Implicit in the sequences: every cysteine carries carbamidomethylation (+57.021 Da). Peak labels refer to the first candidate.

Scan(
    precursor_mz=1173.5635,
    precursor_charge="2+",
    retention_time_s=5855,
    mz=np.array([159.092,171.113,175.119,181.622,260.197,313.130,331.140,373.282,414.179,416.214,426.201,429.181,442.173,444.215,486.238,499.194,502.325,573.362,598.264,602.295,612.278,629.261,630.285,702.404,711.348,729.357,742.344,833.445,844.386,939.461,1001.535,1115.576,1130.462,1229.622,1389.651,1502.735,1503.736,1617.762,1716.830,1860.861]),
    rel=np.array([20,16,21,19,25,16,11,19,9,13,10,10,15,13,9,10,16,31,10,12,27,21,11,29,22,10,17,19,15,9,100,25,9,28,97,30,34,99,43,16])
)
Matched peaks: y2 260.20 | y3 373.28 | y4 502.33 | y5 573.36 | y6 702.40 | y7 833.45 | y9 1001.54 | y10 1115.58 | y11 1229.62 | y12 1389.65 | y13 1502.74 | y14 1617.76 | y15 1716.83 | b2 171.11 | b6 630.29 | b7 729.36 | b8 844.39 | b5-H2O 426.20 | b6-H2O 612.28 | b7-H2O 711.35 | b9-H2O 939.46 | a6 602.30 | GSW-H2O internal 313.13 | GSW internal 331.14 | NPAM internal 414.18 | PAME internal 429.18 | PAMEAE internal 629.26 | imm. W 159.09 | y13+i 1503.74
ID: GIEGSWVDICNNPAMEAEILK
Estimated probability: 99%
Modified residues: only the fixed ones | Calculated mass: 2345.1032 Da | Share of listed intensity explained: 84% | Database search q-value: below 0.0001 | Observed mass: 2345.112 Da | Order not fixed by the main ion series: G1-I2, E3-W6, P13-A14, L20-K21

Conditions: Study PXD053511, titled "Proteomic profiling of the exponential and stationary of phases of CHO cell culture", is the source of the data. Species: Cricetulus griseus. Experimental condition: strain: CHO-K1GS (non-antibody producing); material: cell pellet; medium: CD FortiCHO with 4 mM L-glutamine; treatment: cycloheximide before harvest; dose: 100 µg/ml for 5 min; time: 96 h (exponential phase). Proteins were cut into peptides with trypsin. Spectra were acquired by HCD fragmentation; the instrument was Orbitrap Eclipse.